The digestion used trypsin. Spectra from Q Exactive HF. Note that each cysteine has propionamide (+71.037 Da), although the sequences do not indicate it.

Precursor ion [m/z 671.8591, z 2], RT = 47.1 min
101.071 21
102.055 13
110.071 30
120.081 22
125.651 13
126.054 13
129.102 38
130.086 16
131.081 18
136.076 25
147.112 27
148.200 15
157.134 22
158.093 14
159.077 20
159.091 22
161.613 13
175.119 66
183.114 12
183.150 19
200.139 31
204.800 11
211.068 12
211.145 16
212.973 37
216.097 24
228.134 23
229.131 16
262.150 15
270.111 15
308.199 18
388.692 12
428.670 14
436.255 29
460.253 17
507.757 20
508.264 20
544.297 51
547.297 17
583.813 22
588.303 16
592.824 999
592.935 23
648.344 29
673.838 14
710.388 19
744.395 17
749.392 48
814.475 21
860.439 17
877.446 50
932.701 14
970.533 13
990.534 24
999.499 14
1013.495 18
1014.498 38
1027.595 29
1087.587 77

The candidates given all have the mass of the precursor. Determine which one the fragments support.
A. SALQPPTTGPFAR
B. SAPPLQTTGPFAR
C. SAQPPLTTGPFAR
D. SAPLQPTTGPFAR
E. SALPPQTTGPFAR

Selected: B, SAPPLQTTGPFAR. The b and y ion matches total 6 for A, 10 for B, 6 for C, 8 for D and 7 for E.

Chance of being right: 0.99
Explained peaks:
mz,ion
592.824,y(11)++
1087.587,y(10)+
175.119,y(1)+
544.297,y(10)++
877.446,y(8)+
749.392,y(7)+
436.255,internal-PPLQ
648.344,y(6)+
990.534,y(9)+
228.134,a(3)+
120.081,F immonium
583.813,y(11)-H2O++
101.071,Q immonium
159.077,b(2)+
183.150,internal-PL-CO
131.081,a(2)+
308.199,internal-PPL
547.297,y(5)+
211.145,internal-PL
229.131,y(2)-NH3+
158.093,y(1)-NH3+